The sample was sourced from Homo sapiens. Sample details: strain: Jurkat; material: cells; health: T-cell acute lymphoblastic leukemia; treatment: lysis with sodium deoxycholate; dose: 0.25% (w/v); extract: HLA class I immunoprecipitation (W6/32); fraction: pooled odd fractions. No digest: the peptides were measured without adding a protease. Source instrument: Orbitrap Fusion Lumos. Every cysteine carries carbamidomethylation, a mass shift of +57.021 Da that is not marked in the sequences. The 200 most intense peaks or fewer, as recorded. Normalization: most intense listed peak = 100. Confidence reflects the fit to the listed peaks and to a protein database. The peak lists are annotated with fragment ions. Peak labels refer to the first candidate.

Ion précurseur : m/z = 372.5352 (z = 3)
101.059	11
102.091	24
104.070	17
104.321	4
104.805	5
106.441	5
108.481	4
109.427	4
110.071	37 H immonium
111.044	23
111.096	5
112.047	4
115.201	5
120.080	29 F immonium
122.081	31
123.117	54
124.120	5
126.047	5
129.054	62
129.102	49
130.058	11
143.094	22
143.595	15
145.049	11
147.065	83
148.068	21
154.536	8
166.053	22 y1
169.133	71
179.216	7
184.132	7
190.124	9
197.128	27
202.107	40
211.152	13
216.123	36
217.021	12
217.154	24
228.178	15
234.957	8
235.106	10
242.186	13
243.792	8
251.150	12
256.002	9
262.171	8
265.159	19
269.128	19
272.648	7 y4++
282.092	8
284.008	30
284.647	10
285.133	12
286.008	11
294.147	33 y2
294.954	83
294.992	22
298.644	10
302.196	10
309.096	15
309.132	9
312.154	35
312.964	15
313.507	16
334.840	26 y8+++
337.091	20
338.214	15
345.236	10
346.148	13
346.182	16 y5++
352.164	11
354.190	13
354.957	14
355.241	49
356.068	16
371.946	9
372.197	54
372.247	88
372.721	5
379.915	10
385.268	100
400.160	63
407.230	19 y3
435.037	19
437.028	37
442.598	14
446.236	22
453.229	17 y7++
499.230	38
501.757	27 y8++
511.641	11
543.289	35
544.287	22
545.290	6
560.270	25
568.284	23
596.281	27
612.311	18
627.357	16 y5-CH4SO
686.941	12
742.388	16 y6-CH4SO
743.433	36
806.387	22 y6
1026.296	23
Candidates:
* LPVDFHIKM(+15.99) [90%]
PTMs: oxidation on M9
Error: -0.7 ppm
Precursor neutral mass: 1114.584 Da